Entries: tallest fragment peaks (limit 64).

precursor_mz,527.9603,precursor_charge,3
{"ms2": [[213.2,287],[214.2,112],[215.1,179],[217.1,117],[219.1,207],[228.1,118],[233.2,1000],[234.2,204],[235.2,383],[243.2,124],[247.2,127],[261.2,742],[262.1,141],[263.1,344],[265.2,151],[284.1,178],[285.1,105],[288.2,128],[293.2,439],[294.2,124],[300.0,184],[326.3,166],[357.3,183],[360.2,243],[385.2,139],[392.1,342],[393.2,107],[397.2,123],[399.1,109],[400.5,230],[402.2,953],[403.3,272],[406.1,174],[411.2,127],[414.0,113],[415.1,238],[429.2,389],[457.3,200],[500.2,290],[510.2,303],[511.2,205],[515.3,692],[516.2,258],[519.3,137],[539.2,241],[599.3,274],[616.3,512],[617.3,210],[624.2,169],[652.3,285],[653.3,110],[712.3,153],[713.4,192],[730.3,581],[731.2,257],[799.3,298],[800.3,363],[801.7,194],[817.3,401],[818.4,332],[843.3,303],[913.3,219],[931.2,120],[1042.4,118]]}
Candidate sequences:
  IFVYEISNTINIR, probability 0.99
PTMs: none | Molecular formula: C73H116N18O21 | Theoretical neutral mass: 1580.8562 Da | Share of listed intensity explained: 43% | Bond coverage: 9 of 12 | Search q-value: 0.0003 | Protein match: Nitrogen regulatory PII-like protein (nrgB, Q07428) | Species: Bacillus subtilis | Observed mass: 1580.859 Da
Explained peaks: 233.2 is a2; 261.2 is b2; 288.2 is y2; 360.2 is b3; 385.2 is y3-NH3; 402.2 is y3; 403.3 is y3 isotope; 515.3 is y4; 516.2 is y4 isotope; 599.3 is y5-NH3; 616.3 is y5; 617.3 is y5 isotope; 624.2 is a5; 652.3 is b5; 653.3 is b5 isotope; 730.3 is y6; 731.2 is y6 isotope; 817.3 is y7

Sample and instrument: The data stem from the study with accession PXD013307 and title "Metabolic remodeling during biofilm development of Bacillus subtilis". Taxon: Bacillus subtilis subsp. subtilis NCIB 3610 = ATCC 6051 = DSM 10. Sample conditions: strain: NCIB 3610; material: pellicle biofilm cells; time: 28 h. The protease here was trypsin. Fragmented using HCD. Fragment masses are of low resolution, good to about 0.5 m/z.